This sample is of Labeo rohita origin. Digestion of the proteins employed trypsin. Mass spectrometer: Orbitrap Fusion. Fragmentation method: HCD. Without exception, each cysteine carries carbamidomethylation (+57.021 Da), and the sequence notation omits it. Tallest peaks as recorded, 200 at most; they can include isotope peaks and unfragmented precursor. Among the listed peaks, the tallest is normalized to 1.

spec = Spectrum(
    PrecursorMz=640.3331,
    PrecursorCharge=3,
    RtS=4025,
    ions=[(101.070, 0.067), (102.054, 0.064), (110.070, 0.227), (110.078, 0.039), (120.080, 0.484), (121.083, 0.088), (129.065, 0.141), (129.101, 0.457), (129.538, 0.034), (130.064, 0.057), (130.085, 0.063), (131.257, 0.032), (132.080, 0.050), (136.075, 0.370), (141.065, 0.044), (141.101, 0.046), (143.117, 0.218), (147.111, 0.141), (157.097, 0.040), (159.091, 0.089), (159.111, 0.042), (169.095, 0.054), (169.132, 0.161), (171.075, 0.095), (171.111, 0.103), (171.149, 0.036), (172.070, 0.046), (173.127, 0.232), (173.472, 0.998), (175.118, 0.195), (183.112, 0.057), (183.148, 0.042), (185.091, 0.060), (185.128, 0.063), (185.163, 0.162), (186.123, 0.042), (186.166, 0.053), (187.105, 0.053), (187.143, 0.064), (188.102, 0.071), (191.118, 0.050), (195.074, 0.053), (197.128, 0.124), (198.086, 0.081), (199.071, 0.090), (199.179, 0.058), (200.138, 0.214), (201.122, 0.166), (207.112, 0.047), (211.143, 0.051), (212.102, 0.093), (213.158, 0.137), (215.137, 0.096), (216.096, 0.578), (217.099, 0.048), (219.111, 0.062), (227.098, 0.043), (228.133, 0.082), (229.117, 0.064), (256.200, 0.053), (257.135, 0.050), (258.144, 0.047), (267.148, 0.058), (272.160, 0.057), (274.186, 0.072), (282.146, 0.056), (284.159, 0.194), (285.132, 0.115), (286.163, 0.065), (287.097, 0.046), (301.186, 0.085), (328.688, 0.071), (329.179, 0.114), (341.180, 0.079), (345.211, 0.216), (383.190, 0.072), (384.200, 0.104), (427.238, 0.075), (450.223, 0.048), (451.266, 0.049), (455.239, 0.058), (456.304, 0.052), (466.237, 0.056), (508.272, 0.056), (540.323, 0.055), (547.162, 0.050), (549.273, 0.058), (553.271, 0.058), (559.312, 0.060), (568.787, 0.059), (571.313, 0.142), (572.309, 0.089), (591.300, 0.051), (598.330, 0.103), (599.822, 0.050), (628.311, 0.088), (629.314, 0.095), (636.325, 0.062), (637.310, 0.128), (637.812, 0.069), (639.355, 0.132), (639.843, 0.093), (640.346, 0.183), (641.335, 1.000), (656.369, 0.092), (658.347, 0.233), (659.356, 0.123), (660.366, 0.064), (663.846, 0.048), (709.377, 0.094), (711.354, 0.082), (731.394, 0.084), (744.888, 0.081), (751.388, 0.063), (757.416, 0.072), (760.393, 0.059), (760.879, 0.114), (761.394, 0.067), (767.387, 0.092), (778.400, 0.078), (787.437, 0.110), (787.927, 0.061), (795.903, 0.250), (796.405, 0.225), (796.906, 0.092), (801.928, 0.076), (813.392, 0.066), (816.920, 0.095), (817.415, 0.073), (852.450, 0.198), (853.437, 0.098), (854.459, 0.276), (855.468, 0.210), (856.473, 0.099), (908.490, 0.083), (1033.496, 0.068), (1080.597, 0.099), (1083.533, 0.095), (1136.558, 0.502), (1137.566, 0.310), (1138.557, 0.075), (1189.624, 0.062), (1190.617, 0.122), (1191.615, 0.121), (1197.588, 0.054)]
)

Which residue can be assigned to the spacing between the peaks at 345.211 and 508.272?
The distance between the peaks is 163.061, which fits the residue mass of tyrosine (Y), 163.063.

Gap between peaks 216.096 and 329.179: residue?
The difference is 113.083, which corresponds to leucine or isoleucine (L/I), residue mass 113.084.

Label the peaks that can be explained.
147.11 [y(1) +K], 345.21 [y(3) +PT], 508.27 [y(4) +Y], 778.40 [y(7) +GVN], 1136.56 [y(10) +PNF], 568.79 [y(10)++], 637.31 [y(11)++ +H], 760.39 [y(13)++ +VF], 795.90 [y(14)++ +A], 852.45 [y(15)++ +I], 216.10 [b(2) +TN], 329.18 [b(3) +I], 129.10 [y(1)-H2O], 130.09 [y(1)-NH3], 628.31 [y(11)-H2O++], 751.39 [y(13)-H2O++], 198.09 [b(2)-H2O], 199.07 [b(2)-NH3], 383.19 [b(4)-NH3], 629.31 [b(6)-NH3], 188.10 [a(2)], 301.19 [a(3)], 384.20 [internal VFH], 455.24 [internal AVFH], 110.07 [H immonium], 120.08 [F immonium], 136.08 [Y immonium], 121.08 [F immonium M+1], 217.10 [b(2) M+1], 637.81 [y(11)++ M+1], 796.41 [y(14)++ M+1], 796.91 [y(14)++ M+2], 1137.57 [y(10) M+1]

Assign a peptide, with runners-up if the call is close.
  TNIAVFHPNFGVNYPTK: 99%